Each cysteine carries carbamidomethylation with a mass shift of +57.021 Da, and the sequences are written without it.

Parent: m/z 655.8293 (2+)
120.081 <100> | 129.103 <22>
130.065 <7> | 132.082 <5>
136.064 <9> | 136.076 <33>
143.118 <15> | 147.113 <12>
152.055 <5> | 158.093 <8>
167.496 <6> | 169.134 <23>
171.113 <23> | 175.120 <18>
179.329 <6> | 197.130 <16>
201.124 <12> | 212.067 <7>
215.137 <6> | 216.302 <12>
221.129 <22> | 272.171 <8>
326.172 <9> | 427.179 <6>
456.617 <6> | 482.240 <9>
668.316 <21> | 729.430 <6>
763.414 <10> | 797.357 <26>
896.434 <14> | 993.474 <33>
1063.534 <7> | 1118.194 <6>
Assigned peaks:
m/z 175.120: y1
m/z 482.240: y4
m/z 668.316: y5
m/z 797.357: y6
m/z 896.434: y7
m/z 993.474: y8
m/z 171.113: b2
m/z 158.093: y1-NH3
m/z 143.118: a2
m/z 169.134: int PV-CO
m/z 197.130: int PV
m/z 326.172: int PVE
m/z 120.081: Imm-F
m/z 136.076: Imm-Y
Peptide candidates:
#1 VAFPVEWGSYR	high, 99%
Mods: none
Molecular formula: C63H87N15O16
Error: -1.1 ppm
Matched intensity: 66%
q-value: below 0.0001
Source protein: Alpha-2-macroglobulin (PMI1851, B4EZT9)
Organism: Proteus mirabilis

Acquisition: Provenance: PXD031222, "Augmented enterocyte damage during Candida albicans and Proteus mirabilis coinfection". The study's record names Candida albicans and Proteus mirabilis HI4320. Sample conditions: strain: HI4320; medium: KBM cell culture medium; treatment: none (unconditioned medium); time: 5 h. Digestion of the proteins employed trypsin. Measurements were performed with Q Exactive HF as the instrument.